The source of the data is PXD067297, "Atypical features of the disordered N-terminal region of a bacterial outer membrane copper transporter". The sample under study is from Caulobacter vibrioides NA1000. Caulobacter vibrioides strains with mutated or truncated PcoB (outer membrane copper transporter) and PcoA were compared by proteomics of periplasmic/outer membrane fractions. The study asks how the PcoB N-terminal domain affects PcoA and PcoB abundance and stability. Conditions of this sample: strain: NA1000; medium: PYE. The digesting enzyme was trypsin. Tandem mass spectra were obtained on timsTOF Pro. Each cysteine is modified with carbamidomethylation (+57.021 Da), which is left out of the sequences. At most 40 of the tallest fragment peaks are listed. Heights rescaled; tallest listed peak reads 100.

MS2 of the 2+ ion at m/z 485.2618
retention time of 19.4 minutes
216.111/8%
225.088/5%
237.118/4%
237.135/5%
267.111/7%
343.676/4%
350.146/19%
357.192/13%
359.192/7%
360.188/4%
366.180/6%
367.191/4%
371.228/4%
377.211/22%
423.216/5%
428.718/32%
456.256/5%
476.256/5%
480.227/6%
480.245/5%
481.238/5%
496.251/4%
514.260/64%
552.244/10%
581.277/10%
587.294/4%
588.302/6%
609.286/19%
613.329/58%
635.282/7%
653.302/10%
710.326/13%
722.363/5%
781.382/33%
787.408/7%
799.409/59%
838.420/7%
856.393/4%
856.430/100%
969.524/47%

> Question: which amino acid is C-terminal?
Lysine, i.e. K.

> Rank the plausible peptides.
LGWVHETK
Estimated probability: 99%
Not ruled out: n/a

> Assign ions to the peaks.
856.430	y7+
514.260	y4+
799.409	y6+
613.329	y5+
428.718	y7++
357.192	b3+
838.420	y7-H2O+
267.111	internal HE
359.192	y3-H2O+
423.216	internal WVH
722.363	b6+
237.135	internal VH
476.256	p-H2O++
456.256	b4+
496.251	y4-H2O+

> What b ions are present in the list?
b3, b4 and b6.

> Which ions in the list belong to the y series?
y4, y5, y6 and y7.